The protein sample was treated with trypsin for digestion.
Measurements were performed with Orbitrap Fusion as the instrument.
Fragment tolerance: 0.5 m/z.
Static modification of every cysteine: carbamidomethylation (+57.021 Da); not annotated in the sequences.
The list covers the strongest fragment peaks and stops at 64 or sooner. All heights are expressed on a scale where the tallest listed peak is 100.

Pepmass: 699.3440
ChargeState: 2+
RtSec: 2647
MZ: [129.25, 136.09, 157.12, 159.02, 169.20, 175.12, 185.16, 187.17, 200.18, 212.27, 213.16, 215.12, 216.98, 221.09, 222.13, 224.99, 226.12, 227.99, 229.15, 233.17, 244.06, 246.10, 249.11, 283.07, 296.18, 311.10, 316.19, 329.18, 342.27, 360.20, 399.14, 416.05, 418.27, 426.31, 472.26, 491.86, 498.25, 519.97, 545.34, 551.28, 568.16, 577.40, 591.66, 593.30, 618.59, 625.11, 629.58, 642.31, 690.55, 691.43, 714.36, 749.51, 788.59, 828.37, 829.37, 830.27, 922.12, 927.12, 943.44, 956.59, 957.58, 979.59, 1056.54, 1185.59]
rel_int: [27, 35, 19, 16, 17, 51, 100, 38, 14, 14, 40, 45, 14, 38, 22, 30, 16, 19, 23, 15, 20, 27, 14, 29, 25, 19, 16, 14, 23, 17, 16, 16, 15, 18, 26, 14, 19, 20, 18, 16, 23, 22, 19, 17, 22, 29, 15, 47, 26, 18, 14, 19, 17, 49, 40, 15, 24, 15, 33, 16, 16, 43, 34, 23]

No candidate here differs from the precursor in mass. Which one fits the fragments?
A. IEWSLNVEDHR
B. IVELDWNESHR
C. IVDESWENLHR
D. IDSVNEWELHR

The answer is B, IVELDWNESHR.

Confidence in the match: 0.99
Peak labels:
157.12,y1-H2O
159.02,immonium W
175.12,y1
185.16,a2
213.16,b2
342.27,b3
399.14,y3
472.26,y7 2+
593.30,y9 2+
642.31,y5
690.55,precursor-H2O 2+
828.37,y6
943.44,y7
1056.54,y8
1185.59,y9